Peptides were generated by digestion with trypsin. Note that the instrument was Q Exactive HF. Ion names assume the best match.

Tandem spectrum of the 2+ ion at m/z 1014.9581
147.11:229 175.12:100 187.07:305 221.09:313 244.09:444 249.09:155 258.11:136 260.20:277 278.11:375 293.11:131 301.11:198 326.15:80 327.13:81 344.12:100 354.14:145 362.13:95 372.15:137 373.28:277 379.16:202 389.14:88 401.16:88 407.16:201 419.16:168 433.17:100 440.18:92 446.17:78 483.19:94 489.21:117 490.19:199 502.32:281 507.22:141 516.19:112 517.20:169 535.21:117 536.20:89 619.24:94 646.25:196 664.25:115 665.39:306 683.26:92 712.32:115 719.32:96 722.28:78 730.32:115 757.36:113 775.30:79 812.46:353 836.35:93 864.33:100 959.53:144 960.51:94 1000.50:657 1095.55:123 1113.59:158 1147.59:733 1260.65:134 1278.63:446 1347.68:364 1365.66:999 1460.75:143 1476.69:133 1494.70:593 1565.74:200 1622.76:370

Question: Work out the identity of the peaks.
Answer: 147.11 y1, 260.20 y2, 373.28 y3, 502.32 y4, 665.39 y5, 812.46 y6, 1147.59 y9, 1278.63 y10, 1365.66 y11, 1494.70 y12, 1565.74 y13, 1622.76 y14, 221.09 b2, 278.11 b3, 407.16 b4, 535.21 b6, 1476.69 y12-H2O, 389.14 b4-H2O, 446.17 b5-H2O, 517.20 b6-H2O, 646.25 b7-H2O, 864.33 b9-H2O, 379.16 a4, 507.22 a6, 187.07 internal-GE, 244.09 internal-GGE, 258.11 internal-EGA, 293.11 internal-YE, 301.11 internal-GGEG, 440.18 internal-FYE

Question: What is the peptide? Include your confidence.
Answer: YGGEGAESMMGFFYELLK
Estimated confidence: 0.99
Alternative assignments: none

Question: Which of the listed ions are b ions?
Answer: b2, b3, b4 and b6.